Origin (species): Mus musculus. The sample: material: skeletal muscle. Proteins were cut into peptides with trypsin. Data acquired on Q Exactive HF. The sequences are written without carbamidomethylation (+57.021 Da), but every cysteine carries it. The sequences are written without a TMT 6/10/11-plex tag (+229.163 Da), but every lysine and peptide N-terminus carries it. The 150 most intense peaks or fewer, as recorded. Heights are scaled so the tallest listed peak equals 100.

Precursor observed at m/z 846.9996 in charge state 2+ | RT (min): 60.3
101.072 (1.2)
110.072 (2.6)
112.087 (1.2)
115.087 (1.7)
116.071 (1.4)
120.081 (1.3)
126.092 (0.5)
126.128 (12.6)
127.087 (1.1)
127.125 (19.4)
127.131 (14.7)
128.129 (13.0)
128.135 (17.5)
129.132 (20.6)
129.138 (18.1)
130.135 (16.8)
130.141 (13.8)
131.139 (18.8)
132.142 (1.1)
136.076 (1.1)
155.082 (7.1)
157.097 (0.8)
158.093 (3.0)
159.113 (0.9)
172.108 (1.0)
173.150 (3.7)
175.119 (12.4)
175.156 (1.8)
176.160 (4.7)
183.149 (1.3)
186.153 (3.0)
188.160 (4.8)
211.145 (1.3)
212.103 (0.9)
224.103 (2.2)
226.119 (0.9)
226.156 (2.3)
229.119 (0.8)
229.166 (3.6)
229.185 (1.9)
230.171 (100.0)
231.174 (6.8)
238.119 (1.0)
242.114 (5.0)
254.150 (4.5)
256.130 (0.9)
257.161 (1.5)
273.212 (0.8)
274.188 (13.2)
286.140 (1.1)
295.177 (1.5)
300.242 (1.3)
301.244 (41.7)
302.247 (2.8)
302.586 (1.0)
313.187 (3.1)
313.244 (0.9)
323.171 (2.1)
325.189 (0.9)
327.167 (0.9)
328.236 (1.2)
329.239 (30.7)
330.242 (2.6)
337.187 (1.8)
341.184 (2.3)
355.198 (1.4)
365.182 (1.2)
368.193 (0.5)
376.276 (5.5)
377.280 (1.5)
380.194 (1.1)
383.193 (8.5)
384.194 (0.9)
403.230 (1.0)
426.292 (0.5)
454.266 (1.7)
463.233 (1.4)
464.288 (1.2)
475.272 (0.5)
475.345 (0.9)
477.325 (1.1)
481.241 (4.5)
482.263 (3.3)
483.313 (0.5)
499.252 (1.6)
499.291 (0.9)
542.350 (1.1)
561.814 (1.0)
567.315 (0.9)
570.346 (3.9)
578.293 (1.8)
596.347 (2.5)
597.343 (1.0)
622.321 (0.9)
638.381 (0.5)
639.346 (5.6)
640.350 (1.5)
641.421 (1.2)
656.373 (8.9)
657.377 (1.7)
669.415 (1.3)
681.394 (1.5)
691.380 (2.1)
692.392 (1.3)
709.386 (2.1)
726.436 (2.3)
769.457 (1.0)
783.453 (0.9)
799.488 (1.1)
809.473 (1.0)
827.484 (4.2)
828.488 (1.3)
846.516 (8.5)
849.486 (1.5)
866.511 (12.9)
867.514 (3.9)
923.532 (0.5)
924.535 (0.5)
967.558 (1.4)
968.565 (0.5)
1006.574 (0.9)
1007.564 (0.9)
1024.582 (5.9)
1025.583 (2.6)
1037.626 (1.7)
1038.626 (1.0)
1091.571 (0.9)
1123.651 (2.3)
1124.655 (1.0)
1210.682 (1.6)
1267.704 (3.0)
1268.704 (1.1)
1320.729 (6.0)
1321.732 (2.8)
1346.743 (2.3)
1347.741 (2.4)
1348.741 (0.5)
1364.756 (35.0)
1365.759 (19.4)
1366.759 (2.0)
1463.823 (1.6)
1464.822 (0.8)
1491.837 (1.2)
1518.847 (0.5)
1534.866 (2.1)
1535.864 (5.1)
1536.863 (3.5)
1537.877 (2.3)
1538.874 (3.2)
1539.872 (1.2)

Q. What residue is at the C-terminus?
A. That is arginine (R).

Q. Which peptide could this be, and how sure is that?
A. VPGSVGTPLPGVEVR
ID confidence: high, 99%
Alternative assignments: nothing close

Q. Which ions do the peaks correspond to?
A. y1+ (175.119) | y2+ (274.188) | y3+ (403.230) | y6+ (656.373) | y7+ (769.457) | y8+ (866.511) | y9+ (967.558) | y10+ (1024.582) | y11+ (1123.651) | y12+ (1210.682) | y13+ (1267.704) | y14+ (1364.756) | b1+ (329.239) | b2+ (426.292) | b3+ (483.313) | b4+ (570.346) | b5+ (669.415) | b6+ (726.436) | b7+ (827.484) | b9+ (1037.626) | y1-NH3+ (158.093) | y2-NH3+ (257.161) | y6-NH3+ (639.346) | y8-NH3+ (849.486) | y10-H2O+ (1006.574) | y14-H2O+ (1346.743) | y14-NH3+ (1347.741) | b7-H2O+ (809.473) | a1+ (301.244) | a4+ (542.350) | a5+ (641.421) | a7+ (799.488) | int(PG-CO) (127.087) | int(PG) (155.082) | int(VG) (157.097) | int(PL-CO) (183.149) | int(PL) (211.145) | int(PGS-H2O) (224.103) | int(VE) (229.119) | int(GTP-H2O) (238.119) | int(PGS) (242.114) | int(PGV) (254.150) | int(GTP) (256.130) | int(GVE) (286.140) | int(PGSV) (341.184) | int(VGTP) (355.198) | int(PGVE) (383.193) | int(PLPGV) (464.288) | int(PGVEV) (482.263) | int(PGSVGT) (499.252) | R-NH3 immonium (112.087) | cleaved tag (230.171) | tag reporter (126.128) | tag reporter (127.125) | tag reporter (127.131) | tag reporter (128.129) | tag reporter (128.135) | tag reporter (129.132) | tag reporter (129.138) | tag reporter (130.135) | tag reporter (130.141) | tag reporter (131.139) | tag reporter 13C (132.142) | cleaved tag 13C (231.174) | a1+ 13C (302.247) | b1+ 13C (330.242) | int(PGVE) 13C (384.194) | y6-NH3+ 13C (640.350) | y6+ 13C (657.377) | b7+ 13C (828.488) | y8+ 13C (867.514) | y9+ 13C (968.565) | y10+ 13C (1025.583) | b9+ 13C (1038.626) | y11+ 13C (1124.655) | y13+ 13C (1268.704) | y14-NH3+ 13C (1348.741) | y14+ 13C (1365.759) | y14+ 13C2 (1366.759)